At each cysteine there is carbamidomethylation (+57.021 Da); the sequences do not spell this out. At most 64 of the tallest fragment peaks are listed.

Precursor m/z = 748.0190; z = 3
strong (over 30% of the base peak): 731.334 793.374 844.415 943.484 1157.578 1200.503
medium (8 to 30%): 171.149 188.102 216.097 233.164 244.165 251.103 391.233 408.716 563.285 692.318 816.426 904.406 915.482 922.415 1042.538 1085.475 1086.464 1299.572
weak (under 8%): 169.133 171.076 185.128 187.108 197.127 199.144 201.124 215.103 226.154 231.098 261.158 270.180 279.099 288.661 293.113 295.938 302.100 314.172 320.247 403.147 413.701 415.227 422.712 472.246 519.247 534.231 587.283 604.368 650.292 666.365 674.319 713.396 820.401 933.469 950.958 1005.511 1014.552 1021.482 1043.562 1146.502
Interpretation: TVRDDSGLVVDYETEGDFPK
Confidence in the match: 0.90
Modified residues: none
Molecular formula: C97H148N24O37
Mass error: -3.8 ppm
Intensity explained: 76%
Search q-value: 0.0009
From protein: Formate acetyltransferase (pflB, E6MHQ6)
Location: 538-557
Protein's organism: Pseudoramibacter alactolyticus
Residues whose order the peaks leave open: T1-V2, R3-D4, G16-D17, P19-K20
Annotated peaks:
844.415	b_8
943.484	b_9
1200.503	y_10
793.374	y_7
1157.578	b_11
731.334	b_7
563.285	y_5
1085.475	y_9
922.415	y_8
816.426	a_8
244.165	y_2
1299.572	y_11
391.233	y_3
692.318	y_6
171.149	int VV-CO
251.103	int DY-CO
904.406	y_8-H2O
314.172	int VVD
472.246	b_4
199.144	int VV
270.180	int GLV
650.292	y_11²⁺
587.283	b_5
187.108	int VD-CO
1021.482	y_18²⁺
201.124	b_2
403.147	int TEGD
674.319	b_6
226.154	y_2-H2O
293.113	int YE
215.103	int VD
279.099	int DY
413.701	b_8-H2O²⁺
534.231	y_9-H2O²⁺
422.712	b_8²⁺
302.100	int EGD
231.098	int ET

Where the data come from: The study's record names Anaerostipes caccae and Pseudoramibacter alactolyticus. Sample details: material: cells; time: mid-exponential phase. The enzyme used for digestion was trypsin. These are HCD spectra acquired on Q Exactive.